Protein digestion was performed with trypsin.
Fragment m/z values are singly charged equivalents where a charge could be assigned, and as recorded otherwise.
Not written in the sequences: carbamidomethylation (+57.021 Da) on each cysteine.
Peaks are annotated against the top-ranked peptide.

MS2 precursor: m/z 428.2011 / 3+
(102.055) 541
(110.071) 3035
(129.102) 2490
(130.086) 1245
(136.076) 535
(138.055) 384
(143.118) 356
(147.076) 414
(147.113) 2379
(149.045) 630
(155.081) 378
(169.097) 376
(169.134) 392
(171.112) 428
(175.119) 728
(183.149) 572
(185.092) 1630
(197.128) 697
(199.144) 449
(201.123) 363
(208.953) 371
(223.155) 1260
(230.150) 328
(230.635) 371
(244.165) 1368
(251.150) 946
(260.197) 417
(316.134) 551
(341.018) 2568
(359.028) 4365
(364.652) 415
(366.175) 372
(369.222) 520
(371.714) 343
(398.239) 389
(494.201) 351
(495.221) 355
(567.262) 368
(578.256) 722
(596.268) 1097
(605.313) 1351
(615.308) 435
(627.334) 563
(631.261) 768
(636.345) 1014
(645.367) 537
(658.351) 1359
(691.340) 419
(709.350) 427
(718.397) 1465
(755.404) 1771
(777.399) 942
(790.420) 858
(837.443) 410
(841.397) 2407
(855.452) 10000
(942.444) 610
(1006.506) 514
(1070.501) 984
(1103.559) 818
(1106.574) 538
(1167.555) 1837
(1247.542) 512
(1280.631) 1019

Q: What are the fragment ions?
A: y1 +R (175.119) | y4 +DGM[+15.9949] (494.201) | y5 +H (631.261) | y5++ (316.134) | y7 +PI (841.397) | y8 +T (942.444) | y10 +GA (1070.501) | y11 +P (1167.555) | y5-CH4SO (567.262) | y7-CH4SO (777.399) | y10-CH4SO (1006.506) | y11-CH4SO (1103.559) | a2 (185.092) | H immonium (110.071)

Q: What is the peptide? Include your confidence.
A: DPGATPIHDGM[+15.9949]R (confidence 99%)

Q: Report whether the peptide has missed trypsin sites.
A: No, none.